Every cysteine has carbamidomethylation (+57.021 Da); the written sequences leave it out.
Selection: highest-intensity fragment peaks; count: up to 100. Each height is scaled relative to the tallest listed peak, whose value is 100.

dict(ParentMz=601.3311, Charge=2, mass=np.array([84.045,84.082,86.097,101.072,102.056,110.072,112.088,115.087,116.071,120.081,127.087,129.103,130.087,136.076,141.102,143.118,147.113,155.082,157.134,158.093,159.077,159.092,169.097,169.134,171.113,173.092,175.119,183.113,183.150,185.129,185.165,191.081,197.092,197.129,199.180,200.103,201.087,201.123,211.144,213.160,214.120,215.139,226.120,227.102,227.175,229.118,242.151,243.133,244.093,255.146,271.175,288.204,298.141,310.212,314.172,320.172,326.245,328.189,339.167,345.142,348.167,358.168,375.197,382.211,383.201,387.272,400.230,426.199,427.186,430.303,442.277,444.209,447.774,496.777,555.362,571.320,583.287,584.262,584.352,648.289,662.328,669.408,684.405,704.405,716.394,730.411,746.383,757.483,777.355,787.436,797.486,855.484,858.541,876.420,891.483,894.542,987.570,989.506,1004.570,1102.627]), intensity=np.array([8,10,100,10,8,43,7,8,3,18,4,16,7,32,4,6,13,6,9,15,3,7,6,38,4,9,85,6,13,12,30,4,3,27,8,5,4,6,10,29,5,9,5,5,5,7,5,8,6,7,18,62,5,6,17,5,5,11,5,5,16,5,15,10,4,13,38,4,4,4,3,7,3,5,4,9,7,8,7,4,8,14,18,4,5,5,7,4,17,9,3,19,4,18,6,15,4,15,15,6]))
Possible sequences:
* VLLVDFDPQR: 0.98
Modifications: none
Calculated monoisotopic mass: 1200.6503 Da
Precursor mass error: -2.2 ppm
Backbone bonds with an ion: 6 of 9
Assignments: L/I immonium = 86.097, y1 = 175.119, y3 = 400.230, a2 = 185.165, b2 = 213.160, F immonium = 120.081, y7 = 876.420, y6 = 777.355, y8 = 989.506, y1-NH3 = 158.093, int LVD = 328.189, Q immonium = 101.072, y5 = 662.328, Q-NH3 immonium = 84.045, R-NH3 immonium = 112.088, b3 = 326.245, y3-NH3 = 383.201

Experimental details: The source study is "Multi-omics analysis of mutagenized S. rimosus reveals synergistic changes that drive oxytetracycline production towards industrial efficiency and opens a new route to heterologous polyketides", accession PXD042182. The biological source of the sample is Streptomyces rimosus subsp. rimosus. Conditions of this sample: material: cells. enzyme=trypsin. Spectra from Q Exactive HF. Fragment peaks have been charge-reduced to 1+ wherever their charge could be determined.